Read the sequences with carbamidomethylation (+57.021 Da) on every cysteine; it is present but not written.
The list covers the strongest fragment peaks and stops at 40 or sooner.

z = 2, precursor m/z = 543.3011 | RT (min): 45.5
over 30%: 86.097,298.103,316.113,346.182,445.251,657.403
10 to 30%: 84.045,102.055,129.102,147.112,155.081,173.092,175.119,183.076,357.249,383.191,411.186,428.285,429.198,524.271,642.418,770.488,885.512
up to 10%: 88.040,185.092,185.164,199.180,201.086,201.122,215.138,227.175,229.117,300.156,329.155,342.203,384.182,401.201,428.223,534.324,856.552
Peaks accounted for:
86.097 L/I immonium
445.251 y4
657.403 y6
346.182 y3
316.113 b3
298.103 b3-H2O
411.186 b4-H2O
885.512 y8
173.092 a2
183.076 b2-H2O
175.119 y1
770.488 y7
524.271 b5-H2O
429.198 b4
102.055 a1
84.045 E-H2O immonium
401.201 a4
227.175 int(LL)
88.040 D immonium
201.086 b2
229.117 int(DL)
201.122 int(DL-CO)
300.156 int(ADL)
342.203 int(DLL)
199.180 int(LL-CO)
329.155 y3-NH3
428.223 y4-NH3
Candidate: EADLLVVGNR - 0.99
Mods: none
Chemical formula: C46H80N14O16
Monoisotopic mass: 1084.5877 Da
Bonds covered: 6 of 9
From protein: Universal stress protein (RAM_07985, A0A9R0NT19)
Location: 130-139
Precursor neutral mass: 1084.588 Da

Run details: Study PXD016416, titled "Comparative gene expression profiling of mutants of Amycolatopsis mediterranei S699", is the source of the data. Source organism: Amycolatopsis mediterranei S699. Sample details: material: cells. Digestion: trypsin. Recorded on Q Exactive.